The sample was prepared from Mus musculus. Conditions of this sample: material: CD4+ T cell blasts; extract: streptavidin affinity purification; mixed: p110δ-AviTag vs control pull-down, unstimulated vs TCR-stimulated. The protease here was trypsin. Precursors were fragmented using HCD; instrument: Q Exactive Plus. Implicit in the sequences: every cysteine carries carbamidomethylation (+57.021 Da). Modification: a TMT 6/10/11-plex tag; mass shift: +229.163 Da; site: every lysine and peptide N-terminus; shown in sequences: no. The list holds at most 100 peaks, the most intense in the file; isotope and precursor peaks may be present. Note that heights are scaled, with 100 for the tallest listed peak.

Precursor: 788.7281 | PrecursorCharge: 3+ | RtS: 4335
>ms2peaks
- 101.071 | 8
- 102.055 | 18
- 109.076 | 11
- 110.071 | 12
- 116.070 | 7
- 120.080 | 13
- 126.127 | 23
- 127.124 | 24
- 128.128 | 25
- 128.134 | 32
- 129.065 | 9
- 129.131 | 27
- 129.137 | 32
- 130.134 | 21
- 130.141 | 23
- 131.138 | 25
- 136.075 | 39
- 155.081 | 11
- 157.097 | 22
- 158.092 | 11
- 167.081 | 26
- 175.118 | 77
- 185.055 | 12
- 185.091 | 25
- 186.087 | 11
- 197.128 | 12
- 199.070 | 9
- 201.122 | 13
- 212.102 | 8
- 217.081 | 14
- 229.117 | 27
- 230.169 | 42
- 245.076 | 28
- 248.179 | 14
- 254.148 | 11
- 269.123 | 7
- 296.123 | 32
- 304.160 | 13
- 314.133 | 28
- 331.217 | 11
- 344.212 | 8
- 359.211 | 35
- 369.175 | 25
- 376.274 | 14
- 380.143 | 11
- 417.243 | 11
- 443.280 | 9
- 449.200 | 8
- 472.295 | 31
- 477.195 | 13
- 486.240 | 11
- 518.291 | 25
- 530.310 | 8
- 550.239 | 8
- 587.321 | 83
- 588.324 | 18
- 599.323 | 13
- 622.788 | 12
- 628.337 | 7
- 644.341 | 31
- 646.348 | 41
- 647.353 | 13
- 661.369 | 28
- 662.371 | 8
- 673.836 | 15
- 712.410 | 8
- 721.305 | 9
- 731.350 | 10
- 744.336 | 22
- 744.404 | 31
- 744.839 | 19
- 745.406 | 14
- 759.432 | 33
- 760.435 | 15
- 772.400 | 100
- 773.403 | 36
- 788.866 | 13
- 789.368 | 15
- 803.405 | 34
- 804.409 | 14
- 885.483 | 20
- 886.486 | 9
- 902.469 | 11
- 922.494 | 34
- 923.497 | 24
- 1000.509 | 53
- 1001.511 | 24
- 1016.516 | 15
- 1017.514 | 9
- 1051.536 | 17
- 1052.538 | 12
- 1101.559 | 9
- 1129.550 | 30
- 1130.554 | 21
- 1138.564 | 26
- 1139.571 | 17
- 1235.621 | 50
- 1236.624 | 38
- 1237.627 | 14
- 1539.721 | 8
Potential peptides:
1) ELDGQLDEPSEYIQTLER, probability 0.99
Elemental formula: C99[13C]4H163N24[15N]O38
Calculated mass: 2363.1695 Da
Mass error: -3.0 ppm
Cleavages seen: 17 of 17
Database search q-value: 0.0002
From protein: Nuclear pore complex protein Nup98-Nup96 (Nup98, Q6PFD9)
Matched peaks: 101.071 [imm Q], 102.055 [imm E], 126.127 [reporter ion], 127.124 [reporter ion], 128.128 [reporter ion], 128.134 [reporter ion], 129.131 [reporter ion], 129.137 [reporter ion], 130.134 [reporter ion], 130.141 [reporter ion], 131.138 [reporter ion], 136.075 [imm Y], 157.097 [int(PS-CO)], 158.092 [y1-NH3], 167.081 [int(PS-H2O)], 175.118 [y1], 185.091 [int(PS)], 186.087 [int(GQ)], 199.070 [int(SE-H2O)], 201.122 [int(LD-CO)], 217.081 [int(SE)], 229.117 [int(LD)], 230.169 [cleaved tag], 245.076 [int(DE)], 296.123 [int(EPS-H2O)], 304.160 [y2], 314.133 [int(EPS)], 331.217 [a1], 359.211 [b1], 380.143 [int(SEY)], 417.243 [y3], 472.295 [b2], 477.195 [int(PSEY)], 518.291 [y4], 587.321 [b3], 588.324 [b3 M+1], 628.337 [y5-H2O], 644.341 [b4], 646.348 [y5], 647.353 [y5 M+1], 673.836 [y11-H2O(2+)], 744.404 [a5], 745.406 [a5 M+1], 759.432 [y6], 760.435 [y6 M+1], 772.400 [b5], 773.403 [b5 M+1], 885.483 [b6], 886.486 [b6 M+1], 922.494 [y7], 923.497 [y7 M+1], 1000.509 [b7], 1001.511 [b7 M+1], 1051.536 [y8], 1052.538 [y8 M+1], 1101.559 [a8], 1129.550 [b8], 1130.554 [b8 M+1], 1138.564 [y9], 1139.571 [y9 M+1], 1235.621 [y10], 1236.624 [y10 M+1], 1237.627 [y10 M+2]